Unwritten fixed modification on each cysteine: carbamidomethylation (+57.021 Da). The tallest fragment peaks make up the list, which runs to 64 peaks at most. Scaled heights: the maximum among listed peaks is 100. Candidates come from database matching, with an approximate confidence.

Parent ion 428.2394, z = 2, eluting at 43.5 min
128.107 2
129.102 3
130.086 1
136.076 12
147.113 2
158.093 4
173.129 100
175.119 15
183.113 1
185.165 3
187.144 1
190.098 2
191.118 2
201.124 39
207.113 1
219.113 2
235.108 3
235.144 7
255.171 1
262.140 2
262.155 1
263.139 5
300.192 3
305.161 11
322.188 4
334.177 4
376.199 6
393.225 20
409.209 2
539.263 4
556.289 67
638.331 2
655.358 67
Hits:
1. SLVYAFR	0.99
Calculated monoisotopic mass: 854.4650 Da; Bonds covered: 5 of 6; Observed mass: 854.464 Da; Order not shown by the fragments: S1-L2
Labelled peaks:
- immonium Y, 136.076
- y1-17, 158.093
- a2, 173.129
- y1, 175.119
- b2-18, 183.113
- int AF-28, 191.118
- b2, 201.124
- int YA-28, 207.113
- int AF, 219.113
- int YA, 235.108
- int VY-28, 235.144
- int VY, 263.139
- b3, 300.192
- y2-17, 305.161
- y2, 322.188
- int VYA, 334.177
- y3-17, 376.199
- y3, 393.225
- y4-17, 539.263
- y4, 556.289
- y5-17, 638.331
- y5, 655.358

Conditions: The study's record names Sulfurospirillum multivorans and Sulfurospirillum cavolei NBRC 109482. Experimental condition: material: cells; extract: crude extract, short SDS gel cleanup. The sample was digested using trypsin. Tandem mass spectra were obtained on Orbitrap Fusion by means of HCD fragmentation.